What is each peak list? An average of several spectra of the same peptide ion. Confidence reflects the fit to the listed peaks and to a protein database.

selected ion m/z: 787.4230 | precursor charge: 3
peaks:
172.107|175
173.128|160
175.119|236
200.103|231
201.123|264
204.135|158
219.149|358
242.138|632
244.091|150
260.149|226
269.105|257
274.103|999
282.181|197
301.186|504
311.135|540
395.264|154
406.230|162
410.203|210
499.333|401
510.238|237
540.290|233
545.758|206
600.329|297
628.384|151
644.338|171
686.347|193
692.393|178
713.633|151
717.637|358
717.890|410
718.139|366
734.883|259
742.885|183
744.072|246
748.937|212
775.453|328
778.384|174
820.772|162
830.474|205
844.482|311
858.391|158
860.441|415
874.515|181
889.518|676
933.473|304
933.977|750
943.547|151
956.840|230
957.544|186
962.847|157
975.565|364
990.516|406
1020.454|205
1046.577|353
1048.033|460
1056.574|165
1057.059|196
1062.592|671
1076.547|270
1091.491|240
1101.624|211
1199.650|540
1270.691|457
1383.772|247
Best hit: MHDQAPALIIAHSTVFEPVRK, confident, 99%
Formula: C106H170N30O29S; Backbone bonds with an ion: 12 of 20; From protein: Dipeptide-binding protein (dppA, P23847); Species: Escherichia coli
Matched peaks: 889.518 (y16²⁺), 1062.592 (y9), 1199.650 (y10), 1270.691 (y11), 499.333 (y4), 975.565 (y8), 1046.577 (y19²⁺), 775.453 (y6), 600.329 (y10²⁺), 734.883 (b14-H2O²⁺), 269.105 (b2), 1383.772 (y12), 748.937 (y13²⁺), 282.181 (internal-PAL), 957.544 (y8-H2O), 874.515 (y7), 692.393 (y12²⁺), 395.264 (internal-PALI), 628.384 (y5)

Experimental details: Sampled organism(s): Escherichia coli. These are HCD spectra.